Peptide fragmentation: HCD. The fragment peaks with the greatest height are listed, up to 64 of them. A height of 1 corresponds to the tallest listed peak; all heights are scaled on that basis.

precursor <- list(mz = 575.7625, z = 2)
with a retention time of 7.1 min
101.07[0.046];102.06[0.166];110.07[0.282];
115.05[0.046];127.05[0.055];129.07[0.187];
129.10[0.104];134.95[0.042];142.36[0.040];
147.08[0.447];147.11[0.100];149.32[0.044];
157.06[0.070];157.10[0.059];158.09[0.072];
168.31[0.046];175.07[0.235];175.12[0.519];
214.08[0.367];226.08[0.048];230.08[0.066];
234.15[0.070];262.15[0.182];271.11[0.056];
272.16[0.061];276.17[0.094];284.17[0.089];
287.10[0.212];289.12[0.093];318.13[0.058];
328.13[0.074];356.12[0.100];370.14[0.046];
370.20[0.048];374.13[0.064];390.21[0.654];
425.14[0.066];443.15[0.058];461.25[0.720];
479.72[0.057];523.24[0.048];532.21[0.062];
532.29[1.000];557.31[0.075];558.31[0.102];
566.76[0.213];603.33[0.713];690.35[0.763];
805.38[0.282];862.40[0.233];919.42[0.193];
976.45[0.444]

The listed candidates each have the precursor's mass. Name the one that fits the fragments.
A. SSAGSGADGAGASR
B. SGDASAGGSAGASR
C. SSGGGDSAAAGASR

C

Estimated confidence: very strong, 99%
Ion assignments: 175.12 (y1), 262.15 (y2), 390.21 (y4), 461.25 (y5), 532.29 (y6), 603.33 (y7), 690.35 (y8), 805.38 (y9), 862.40 (y10), 919.42 (y11), 976.45 (y12), 175.07 (b2), 289.12 (b4), 158.09 (y1-NH3), 479.72 (y12-H2O(2+)), 523.24 (y13-H2O(2+)), 157.06 (b2-H2O), 214.08 (b3-H2O), 271.11 (b4-H2O), 328.13 (b5-H2O), 443.15 (b6-H2O), 147.08 (a2), 566.76 (prec-H2O(2+)), 101.07 (internal-AG-CO), 115.05 (internal-GG), 129.07 (internal-AG), 230.08 (internal-GGD), 287.10 (internal-GGGD)